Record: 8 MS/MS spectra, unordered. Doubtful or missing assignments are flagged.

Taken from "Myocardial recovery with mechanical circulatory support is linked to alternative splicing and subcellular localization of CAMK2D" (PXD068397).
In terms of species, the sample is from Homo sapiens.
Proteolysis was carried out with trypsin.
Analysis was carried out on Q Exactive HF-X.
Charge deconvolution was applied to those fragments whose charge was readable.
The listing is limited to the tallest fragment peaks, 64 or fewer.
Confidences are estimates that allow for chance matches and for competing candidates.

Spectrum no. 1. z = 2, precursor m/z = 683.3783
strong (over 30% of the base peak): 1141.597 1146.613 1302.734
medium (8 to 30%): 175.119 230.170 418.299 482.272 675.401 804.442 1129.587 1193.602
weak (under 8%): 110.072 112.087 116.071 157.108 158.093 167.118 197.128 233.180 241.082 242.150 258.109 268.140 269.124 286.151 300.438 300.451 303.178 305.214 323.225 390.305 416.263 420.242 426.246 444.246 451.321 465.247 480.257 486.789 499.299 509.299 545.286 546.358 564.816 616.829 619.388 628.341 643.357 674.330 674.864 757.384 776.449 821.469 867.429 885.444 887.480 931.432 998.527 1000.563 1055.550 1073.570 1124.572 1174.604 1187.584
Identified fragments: none
First choice: no confident match
Measured neutral mass: 1364.742 Da

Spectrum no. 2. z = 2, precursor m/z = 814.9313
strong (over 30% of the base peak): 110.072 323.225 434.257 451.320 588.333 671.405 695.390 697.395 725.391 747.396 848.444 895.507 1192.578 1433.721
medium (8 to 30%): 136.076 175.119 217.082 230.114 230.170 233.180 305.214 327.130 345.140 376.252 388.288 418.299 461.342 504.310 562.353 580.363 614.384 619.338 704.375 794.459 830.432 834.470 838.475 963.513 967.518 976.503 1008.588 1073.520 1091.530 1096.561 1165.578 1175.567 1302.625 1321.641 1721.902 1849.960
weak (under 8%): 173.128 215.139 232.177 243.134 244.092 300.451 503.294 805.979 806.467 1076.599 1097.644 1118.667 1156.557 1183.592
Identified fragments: none
First choice: not identified
Measured neutral mass: 1627.848 Da

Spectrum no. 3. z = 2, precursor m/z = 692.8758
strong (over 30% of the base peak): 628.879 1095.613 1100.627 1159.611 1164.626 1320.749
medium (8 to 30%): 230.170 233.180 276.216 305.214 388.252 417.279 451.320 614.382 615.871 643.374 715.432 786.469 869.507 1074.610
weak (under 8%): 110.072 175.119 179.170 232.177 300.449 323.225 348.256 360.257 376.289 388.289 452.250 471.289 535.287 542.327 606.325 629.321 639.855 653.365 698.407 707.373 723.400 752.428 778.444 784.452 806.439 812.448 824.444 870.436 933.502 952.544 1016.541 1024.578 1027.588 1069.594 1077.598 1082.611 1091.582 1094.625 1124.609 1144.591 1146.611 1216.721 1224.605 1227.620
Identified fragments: none
First choice: not identified
Measured neutral mass: 1383.737 Da

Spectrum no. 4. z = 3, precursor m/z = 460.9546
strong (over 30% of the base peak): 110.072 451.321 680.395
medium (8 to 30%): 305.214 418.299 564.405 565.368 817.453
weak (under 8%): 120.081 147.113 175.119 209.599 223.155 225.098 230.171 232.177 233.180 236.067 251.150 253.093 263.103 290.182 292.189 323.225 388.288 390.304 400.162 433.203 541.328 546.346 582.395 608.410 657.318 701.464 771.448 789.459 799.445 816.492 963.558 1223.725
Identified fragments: none
First choice: not identified
Measured neutral mass: 1379.842 Da

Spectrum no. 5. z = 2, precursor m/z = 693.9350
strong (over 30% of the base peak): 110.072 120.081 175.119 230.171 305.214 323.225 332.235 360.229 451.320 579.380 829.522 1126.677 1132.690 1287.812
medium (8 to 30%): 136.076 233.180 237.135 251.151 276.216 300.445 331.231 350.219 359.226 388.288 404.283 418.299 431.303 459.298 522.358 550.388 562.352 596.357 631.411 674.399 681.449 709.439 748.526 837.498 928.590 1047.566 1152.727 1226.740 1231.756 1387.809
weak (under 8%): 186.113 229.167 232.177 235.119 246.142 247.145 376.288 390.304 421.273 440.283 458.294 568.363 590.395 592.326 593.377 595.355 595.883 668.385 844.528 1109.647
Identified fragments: none
First choice: unknown
Measured neutral mass: 1385.855 Da

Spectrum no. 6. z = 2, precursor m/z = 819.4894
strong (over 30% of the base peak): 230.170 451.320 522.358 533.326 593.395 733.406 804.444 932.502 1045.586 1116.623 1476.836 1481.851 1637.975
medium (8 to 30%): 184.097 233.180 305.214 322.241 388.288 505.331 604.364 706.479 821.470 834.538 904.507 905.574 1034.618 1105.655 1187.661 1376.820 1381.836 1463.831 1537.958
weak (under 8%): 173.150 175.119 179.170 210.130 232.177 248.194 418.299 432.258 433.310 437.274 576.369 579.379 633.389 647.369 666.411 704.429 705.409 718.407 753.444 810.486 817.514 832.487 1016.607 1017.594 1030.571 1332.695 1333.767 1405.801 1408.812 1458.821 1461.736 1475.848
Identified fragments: none
First choice: no peptide assigned
Measured neutral mass: 1636.964 Da

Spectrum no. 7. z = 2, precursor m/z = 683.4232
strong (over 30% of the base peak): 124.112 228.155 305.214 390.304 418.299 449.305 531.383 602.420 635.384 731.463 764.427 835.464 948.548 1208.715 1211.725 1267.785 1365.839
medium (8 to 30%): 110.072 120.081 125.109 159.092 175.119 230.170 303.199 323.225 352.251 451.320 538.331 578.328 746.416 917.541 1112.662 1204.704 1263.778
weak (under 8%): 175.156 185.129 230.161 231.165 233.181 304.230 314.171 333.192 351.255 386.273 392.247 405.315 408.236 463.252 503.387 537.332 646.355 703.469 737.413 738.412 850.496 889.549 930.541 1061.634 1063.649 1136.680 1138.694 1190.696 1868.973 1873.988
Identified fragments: none
First choice: unassigned
Measured neutral mass: 1364.832 Da

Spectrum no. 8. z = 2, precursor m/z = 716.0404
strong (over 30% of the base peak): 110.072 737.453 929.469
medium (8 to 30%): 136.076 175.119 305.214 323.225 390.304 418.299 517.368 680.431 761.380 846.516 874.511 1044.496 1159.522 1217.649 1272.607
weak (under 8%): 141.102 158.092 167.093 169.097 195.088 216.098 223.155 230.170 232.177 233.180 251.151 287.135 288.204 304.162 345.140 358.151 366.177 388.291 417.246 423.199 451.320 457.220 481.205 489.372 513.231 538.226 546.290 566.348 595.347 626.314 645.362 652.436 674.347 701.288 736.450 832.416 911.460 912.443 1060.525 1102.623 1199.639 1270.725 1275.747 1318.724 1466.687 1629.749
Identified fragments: none
First choice: not identified
Measured neutral mass: 1430.066 Da